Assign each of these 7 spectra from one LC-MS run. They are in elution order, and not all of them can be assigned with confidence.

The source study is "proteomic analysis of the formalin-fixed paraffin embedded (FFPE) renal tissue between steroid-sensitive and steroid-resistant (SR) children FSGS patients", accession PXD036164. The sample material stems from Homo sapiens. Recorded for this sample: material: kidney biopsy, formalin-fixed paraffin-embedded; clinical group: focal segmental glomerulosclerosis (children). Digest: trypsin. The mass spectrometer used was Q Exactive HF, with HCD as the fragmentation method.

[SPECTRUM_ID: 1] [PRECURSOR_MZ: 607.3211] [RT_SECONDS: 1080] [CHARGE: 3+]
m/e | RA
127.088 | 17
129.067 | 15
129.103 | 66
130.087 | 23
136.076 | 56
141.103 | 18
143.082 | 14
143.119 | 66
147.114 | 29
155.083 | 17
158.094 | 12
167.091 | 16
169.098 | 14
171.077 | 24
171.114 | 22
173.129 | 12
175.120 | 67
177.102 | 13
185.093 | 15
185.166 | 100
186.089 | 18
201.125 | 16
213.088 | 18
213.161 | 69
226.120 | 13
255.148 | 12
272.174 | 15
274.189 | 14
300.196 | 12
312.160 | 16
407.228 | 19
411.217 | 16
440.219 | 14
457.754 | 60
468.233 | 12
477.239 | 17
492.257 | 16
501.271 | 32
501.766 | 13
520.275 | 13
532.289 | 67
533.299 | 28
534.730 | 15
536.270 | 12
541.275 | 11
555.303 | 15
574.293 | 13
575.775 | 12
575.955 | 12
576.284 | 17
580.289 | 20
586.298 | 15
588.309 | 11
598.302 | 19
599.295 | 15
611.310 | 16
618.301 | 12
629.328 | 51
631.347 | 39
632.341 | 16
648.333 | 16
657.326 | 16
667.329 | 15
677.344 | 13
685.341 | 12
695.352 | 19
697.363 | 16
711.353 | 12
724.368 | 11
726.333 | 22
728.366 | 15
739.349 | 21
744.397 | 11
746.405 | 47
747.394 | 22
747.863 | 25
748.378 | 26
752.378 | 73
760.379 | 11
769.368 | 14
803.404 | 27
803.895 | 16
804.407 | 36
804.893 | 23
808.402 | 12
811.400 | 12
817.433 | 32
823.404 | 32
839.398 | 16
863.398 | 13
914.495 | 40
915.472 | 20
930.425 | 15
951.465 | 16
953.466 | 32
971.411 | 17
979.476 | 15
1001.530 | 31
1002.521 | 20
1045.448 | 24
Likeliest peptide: VILGSEAAQQH[Carbamidomethyl]PEEVR
How sure: favoured, 75%
Not ruled out: -
Observed mass: 1818.941 Da
Peak identities:
175.120,y1
274.189,y2
629.328,y5
823.404,y6
951.465,y7
575.775,y9 2+
611.310,y10 2+
747.863,y13 2+
804.407,y14 2+
574.293,y15 3+
213.161,b2
158.094,y1-NH3
739.349,y13-NH3 2+
185.166,a2

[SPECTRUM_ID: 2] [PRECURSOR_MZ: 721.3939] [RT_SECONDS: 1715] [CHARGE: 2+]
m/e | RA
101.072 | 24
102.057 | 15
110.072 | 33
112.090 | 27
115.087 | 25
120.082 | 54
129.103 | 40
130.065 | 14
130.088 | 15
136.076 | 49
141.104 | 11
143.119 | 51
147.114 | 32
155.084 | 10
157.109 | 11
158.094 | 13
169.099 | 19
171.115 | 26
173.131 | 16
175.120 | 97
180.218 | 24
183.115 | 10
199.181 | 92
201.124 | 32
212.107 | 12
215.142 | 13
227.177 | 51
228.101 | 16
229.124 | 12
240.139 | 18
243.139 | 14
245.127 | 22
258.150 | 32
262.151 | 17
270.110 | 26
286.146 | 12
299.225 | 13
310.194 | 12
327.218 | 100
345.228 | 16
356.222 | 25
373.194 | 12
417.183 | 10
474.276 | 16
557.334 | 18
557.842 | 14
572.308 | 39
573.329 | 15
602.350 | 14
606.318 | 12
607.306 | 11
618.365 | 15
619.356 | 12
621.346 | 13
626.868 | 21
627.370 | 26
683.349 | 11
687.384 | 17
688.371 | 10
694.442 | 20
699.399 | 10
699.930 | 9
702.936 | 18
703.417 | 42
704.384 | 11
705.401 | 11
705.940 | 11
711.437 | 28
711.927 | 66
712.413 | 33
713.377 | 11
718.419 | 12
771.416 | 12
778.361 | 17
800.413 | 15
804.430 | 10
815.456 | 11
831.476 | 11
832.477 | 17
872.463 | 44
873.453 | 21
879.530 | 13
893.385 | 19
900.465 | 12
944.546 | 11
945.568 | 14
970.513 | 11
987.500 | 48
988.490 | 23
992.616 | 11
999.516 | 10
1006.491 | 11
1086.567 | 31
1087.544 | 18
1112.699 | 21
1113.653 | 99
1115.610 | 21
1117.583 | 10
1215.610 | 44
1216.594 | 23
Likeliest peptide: LIEVN[Deamidated]GQNVEGLR
How sure: secure, 98%
Not ruled out: -
Calculated monoisotopic mass: 1440.7573 Da; Bonds covered: 10 of 12; Protein: Na(+)/H(+) exchange regulatory cofactor NHE-RF2 (NHERF2, Q15599); Protein's organism: Homo sapiens; Observed mass: 1440.773 Da
Peak identities:
175.120,y1
345.228,y3
474.276,y4
573.329,y5
687.384,y6
815.456,y7
872.463,y8
987.500,y9
1086.567,y10
1215.610,y11
227.177,b2
356.222,b3
157.109,y1-H2O
158.094,y1-NH3
327.218,y3-H2O
199.181,a2
101.072,imm(Q)
102.057,imm(E)
112.090,imm(R-NH3)

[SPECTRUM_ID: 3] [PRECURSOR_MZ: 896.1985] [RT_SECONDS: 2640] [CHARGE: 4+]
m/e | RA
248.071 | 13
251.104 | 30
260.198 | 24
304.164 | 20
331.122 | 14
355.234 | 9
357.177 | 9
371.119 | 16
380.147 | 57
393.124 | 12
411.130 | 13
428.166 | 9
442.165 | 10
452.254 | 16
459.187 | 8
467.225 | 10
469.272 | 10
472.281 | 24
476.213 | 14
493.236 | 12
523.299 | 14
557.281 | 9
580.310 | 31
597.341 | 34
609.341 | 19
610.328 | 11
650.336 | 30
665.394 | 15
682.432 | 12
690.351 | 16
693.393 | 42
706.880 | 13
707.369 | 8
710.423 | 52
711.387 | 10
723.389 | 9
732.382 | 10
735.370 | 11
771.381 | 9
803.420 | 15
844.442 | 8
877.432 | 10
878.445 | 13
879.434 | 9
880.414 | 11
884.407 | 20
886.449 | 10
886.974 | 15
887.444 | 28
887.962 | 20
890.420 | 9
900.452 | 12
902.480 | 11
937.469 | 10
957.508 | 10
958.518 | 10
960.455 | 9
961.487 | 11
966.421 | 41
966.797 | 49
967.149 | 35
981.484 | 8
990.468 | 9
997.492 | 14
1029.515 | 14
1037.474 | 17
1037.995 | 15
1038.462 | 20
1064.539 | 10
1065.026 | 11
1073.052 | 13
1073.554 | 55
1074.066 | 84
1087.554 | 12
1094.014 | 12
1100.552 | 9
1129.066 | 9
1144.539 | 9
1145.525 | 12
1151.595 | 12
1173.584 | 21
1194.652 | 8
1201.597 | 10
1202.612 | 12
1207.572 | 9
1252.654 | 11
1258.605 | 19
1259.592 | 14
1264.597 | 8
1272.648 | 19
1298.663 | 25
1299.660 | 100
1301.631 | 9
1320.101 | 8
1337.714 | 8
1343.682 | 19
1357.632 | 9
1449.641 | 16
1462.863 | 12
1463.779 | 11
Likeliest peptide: LLQDSGAPDGTLNIIHGQH[Carbamidomethyl]EAVNFIC[Carbamidomethyl]DHPDIK
How sure: outside chance, 20%
Not ruled out: LLQDSGAPDGTLNIIH[Carbamidomethyl]GQHEAVNFIC[Carbamidomethyl]DHPDIK - outside chance, 15%
Same sequence; the site is what is uncertain.
Observed mass: 3580.765 Da
Peak identities (first sequence):
260.198,y2
472.281,y4
609.341,y5
884.407,y7
997.492,y8
1144.539,y9
1258.605,y10
1357.632,y11
1037.474,y17 2+
1094.014,y18 2+
1207.572,y20 2+
355.234,b3
960.455,y16-NH3 2+
452.254,b4-H2O
879.434,b9-H2O
880.414,b9-NH3
1038.462,b11-NH3
1264.597,b13-H2O

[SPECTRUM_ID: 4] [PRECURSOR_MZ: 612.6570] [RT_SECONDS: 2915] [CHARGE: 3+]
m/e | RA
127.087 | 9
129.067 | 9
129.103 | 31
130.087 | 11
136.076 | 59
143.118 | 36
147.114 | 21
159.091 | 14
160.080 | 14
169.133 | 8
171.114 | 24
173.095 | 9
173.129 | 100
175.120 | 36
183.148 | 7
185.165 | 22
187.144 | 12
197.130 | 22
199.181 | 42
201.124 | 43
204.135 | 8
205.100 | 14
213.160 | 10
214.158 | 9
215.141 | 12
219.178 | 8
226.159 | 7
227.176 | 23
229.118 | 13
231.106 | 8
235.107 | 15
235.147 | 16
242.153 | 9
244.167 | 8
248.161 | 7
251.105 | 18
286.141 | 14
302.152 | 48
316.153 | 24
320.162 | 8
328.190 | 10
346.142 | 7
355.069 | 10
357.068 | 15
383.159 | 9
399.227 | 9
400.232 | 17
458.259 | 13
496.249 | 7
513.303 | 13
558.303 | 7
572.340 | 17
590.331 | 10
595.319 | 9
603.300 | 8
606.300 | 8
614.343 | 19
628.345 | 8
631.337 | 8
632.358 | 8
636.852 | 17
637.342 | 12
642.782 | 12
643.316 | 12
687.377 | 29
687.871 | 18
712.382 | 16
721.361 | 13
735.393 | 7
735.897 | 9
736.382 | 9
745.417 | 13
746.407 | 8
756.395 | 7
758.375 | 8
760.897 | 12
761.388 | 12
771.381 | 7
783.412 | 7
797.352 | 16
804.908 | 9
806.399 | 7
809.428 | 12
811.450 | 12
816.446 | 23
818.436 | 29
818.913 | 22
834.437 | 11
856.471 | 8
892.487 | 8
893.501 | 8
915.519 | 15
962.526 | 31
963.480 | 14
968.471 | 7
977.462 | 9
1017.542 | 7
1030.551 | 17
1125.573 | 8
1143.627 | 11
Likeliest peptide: SLDFTELDVAAEK[Methyl]IDR
How sure: uncertain, 55%
Not ruled out: SLDFTELDVAAE[Methyl]KIDR - outside chance, 20%; SLDFTELDVAAEKID[Methyl]R - outside chance, 15%
Same sequence; the site is what is uncertain.
Protein: Angiotensinogen (AGT, P01019); Protein's organism: Homo sapiens; Observed mass: 1834.949 Da
Peak identities (first sequence):
175.120,y1
745.417,y6
816.446,y7
915.519,y8
458.259,y8 2+
1030.551,y9
1143.627,y10
636.852,y11 2+
687.377,y12 2+
760.897,y13 2+
201.124,b2
316.153,b3
806.399,b7
173.129,a2
286.141,internal DVA

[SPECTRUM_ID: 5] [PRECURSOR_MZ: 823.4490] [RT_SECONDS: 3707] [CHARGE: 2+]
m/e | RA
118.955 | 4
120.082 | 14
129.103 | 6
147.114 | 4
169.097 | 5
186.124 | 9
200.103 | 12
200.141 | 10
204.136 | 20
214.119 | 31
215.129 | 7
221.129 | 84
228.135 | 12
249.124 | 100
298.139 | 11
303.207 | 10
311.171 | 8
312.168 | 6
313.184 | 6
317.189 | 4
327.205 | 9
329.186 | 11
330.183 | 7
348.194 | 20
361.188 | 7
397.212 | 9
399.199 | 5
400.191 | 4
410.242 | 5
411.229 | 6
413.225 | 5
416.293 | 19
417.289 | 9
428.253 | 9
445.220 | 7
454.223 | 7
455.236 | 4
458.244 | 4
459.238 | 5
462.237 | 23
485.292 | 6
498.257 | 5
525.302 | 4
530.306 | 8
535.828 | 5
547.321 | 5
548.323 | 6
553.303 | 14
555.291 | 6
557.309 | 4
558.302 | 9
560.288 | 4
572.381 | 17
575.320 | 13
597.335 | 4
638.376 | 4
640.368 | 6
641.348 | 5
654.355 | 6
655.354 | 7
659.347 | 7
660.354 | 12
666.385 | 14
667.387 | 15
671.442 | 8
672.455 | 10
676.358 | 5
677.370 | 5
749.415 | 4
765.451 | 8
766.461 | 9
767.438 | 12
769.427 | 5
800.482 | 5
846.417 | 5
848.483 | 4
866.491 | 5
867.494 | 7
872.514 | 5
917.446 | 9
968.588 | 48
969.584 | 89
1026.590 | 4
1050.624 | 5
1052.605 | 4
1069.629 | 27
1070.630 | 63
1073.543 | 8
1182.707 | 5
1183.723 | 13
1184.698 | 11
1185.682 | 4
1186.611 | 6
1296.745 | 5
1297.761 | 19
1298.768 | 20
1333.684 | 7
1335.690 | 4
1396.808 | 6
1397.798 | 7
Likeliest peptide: AQIFLK[Formyl]AADMLSGPR
How sure: uncertain, 40%
Not ruled out: -
Observed mass: 1644.883 Da
Peak identities:
660.354,y6
846.417,y8
917.446,y9
459.238,y9 2+
1073.543,y10
1186.611,y11
1333.684,y12
200.103,b2
313.184,b3
800.482,b7
659.347,b12 2+
312.168,y3-NH3
399.199,y4-NH3
120.082,imm(F)

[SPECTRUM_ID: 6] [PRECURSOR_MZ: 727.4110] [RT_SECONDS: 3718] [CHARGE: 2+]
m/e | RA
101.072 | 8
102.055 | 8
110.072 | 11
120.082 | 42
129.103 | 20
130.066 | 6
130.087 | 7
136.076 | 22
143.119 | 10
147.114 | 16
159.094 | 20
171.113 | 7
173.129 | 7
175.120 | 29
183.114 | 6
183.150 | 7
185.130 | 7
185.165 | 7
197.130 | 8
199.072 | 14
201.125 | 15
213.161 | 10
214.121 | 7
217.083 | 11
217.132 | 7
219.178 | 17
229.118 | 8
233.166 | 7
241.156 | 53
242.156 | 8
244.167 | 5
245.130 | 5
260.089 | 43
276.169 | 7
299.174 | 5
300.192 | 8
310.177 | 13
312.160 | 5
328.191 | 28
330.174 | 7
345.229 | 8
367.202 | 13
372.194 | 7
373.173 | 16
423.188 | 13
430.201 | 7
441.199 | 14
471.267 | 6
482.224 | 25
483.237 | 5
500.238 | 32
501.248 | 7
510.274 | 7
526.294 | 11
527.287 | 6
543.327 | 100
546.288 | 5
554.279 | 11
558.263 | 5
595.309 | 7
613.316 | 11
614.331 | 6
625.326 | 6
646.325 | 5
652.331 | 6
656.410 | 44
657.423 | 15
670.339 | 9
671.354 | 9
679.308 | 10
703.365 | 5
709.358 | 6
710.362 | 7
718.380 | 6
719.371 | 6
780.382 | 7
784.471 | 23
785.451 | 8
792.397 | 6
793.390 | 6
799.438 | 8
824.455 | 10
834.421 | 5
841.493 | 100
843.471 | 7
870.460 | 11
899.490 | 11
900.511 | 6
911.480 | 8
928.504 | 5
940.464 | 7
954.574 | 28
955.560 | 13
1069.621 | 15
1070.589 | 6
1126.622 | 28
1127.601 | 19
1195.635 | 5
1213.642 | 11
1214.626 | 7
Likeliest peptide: [Formyl]-VLSGDLGQLPTGIR
How sure: favoured, 70%
Not ruled out: -
Observed mass: 1452.807 Da
Peak identities:
175.120,y1
345.229,y3
543.327,y5
656.410,y6
784.471,y7
841.493,y8
954.574,y9
1069.621,y10
1126.622,y11
1213.642,y12
241.156,b2
328.191,b3
500.238,b5
613.316,b6
670.339,b7
911.480,b9
526.294,y5-NH3
824.455,y8-NH3
1195.635,y12-H2O
310.177,b3-H2O
367.202,b4-H2O
482.224,b5-H2O
595.309,b6-H2O
652.331,b7-H2O
780.382,b8-H2O
213.161,a2
300.192,a3
143.119,internal LG-CO
171.113,internal LG
173.129,internal LS-CO
183.114,internal LS-H2O
201.125,internal LS
229.118,internal DL
260.089,internal SGD
299.174,internal LGQ
373.173,internal LSGD
101.072,imm(Q)

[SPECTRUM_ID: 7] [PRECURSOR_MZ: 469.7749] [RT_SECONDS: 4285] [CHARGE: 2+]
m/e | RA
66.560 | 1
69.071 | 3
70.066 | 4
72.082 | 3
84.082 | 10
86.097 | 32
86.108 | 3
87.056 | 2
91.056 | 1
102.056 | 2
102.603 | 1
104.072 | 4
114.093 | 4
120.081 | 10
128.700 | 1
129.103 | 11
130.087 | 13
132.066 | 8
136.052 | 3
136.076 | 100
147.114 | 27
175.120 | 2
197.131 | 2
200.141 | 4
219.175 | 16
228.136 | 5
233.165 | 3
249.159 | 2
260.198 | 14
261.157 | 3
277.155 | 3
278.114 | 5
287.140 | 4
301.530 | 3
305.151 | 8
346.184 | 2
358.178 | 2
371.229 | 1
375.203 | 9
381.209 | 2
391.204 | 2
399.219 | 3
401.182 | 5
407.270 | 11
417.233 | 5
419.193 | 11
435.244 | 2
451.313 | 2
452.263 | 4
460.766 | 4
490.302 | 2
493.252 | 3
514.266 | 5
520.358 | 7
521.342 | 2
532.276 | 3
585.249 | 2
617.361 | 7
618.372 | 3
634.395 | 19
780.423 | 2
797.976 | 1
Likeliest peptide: [Formyl]-LYNLFLK
How sure: probable, 85%
Not ruled out: -
Calculated monoisotopic mass: 937.5273 Da; Bonds covered: 5 of 6; Protein: Succinate--CoA ligase [GDP-forming] subunit beta, mitochondrial (SUCLG2, Q96I99); Protein's organism: Homo sapiens; Observed mass: 937.535 Da
Peak identities:
147.114,y1
260.198,y2
407.270,y3
520.358,y4
634.395,y5
305.151,b2
419.193,b3
532.276,b4
129.103,y1-H2O
130.087,y1-NH3
617.361,y5-NH3
780.423,y6-NH3
287.140,b2-H2O
401.182,b3-H2O
514.266,b4-H2O
114.093,a1
277.155,a2
391.204,a3
460.766,prec-H2O 2+
200.141,internal NL-CO
228.136,internal NL
278.114,internal YN
375.203,internal NLF
84.082,imm(K-NH3)
86.097,imm(L/I)
87.056,imm(N)
120.081,imm(F)
136.076,imm(Y)